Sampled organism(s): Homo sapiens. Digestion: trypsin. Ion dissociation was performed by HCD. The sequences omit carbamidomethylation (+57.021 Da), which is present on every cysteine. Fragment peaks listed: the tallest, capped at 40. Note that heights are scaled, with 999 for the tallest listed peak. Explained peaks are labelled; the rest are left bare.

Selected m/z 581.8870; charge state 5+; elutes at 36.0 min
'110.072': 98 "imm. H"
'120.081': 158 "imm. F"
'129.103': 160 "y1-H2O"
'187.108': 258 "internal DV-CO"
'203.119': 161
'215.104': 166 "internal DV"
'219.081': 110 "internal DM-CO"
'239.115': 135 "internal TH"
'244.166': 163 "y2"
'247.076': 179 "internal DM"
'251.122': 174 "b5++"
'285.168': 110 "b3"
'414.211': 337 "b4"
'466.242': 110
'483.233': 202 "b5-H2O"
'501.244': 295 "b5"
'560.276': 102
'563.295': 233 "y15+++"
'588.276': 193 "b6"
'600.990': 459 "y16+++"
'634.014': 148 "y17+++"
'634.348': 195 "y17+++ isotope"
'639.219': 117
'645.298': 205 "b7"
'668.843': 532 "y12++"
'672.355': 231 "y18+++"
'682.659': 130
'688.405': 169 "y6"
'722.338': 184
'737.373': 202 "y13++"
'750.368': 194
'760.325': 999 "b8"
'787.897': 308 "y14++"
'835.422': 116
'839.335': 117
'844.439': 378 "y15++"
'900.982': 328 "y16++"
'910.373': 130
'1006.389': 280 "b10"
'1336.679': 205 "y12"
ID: RGAESSGDMDVLLTHPSFTSESTKQPK
P(correct): 0.99
Modified residues: none
Formula: C122H197N35O45S
Precursor mass error: +2.2 ppm
Matched intensity: 85%
From protein: DNA polymerase beta (POLB, P06746)
Position in protein: 183-209
Species: Homo sapiens
Measured neutral mass: 2904.399 Da